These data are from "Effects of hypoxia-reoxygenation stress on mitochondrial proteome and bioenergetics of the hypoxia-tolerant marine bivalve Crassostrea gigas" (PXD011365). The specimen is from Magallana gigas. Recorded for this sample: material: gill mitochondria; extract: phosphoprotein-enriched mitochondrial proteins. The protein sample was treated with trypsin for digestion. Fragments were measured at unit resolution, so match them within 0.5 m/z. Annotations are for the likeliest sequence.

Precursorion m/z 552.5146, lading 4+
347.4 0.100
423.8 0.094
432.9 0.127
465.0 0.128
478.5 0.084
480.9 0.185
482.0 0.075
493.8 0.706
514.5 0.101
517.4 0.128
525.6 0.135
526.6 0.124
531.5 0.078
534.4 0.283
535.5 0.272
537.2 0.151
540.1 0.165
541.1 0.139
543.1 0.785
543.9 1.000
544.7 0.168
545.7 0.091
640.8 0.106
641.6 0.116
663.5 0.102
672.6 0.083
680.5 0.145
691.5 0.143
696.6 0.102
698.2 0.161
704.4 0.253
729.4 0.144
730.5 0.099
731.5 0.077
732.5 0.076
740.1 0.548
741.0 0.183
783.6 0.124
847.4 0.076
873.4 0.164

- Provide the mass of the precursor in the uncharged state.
  2206.029 Da, calculated as (m/z − 1.00728) × 4.

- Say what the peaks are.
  [(347.4, "y3 +SLK"), (432.9, "y7++"), (640.8, "y11++"), (691.5, "y12++ +T"), (740.1, "y13++ +P"), (493.8, "y13+++"), (783.6, "y14++ +S"), (680.5, "y18+++"), (729.4, "b7"), (672.6, "b13++"), (847.4, "y7-NH3"), (663.5, "b13-H2O++")]

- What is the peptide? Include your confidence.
  PADKETSPTTEGEEKEMSLK, probability 99%